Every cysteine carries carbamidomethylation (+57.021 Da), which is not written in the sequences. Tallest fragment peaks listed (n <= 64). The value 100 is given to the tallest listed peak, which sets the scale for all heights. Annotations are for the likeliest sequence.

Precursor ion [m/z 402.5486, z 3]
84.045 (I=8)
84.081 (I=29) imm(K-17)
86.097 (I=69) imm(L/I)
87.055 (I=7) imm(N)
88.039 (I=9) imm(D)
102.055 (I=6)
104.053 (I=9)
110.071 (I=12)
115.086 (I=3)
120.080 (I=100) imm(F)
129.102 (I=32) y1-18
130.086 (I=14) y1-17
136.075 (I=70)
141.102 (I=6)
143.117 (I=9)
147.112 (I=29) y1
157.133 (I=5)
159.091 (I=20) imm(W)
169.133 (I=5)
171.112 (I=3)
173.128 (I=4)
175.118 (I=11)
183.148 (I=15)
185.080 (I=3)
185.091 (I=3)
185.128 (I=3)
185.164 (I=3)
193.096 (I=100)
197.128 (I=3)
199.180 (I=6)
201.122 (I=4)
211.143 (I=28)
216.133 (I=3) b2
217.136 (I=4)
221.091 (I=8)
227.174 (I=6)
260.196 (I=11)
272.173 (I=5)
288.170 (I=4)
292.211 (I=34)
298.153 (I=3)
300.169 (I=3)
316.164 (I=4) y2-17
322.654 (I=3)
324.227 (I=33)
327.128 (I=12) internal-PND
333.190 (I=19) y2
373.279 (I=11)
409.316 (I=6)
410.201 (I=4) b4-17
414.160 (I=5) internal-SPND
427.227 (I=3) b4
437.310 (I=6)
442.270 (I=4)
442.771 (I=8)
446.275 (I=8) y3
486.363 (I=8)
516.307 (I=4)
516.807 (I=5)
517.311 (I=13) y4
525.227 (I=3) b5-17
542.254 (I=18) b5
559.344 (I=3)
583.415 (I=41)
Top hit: KSPNDFALWK [firm]
PTMs: none
Calculated monoisotopic mass: 1204.6241 Da
Matched intensity: 43%
Bond coverage: 7 of 9
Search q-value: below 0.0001
Species: Sparus aurata

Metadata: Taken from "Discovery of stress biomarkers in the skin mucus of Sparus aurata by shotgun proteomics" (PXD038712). Origin (species): Sparus aurata. Sample details: material: skin mucus; treatment: hypoxia. Enzymatic digestion was performed using trypsin. The mass spectrometer was Q Exactive.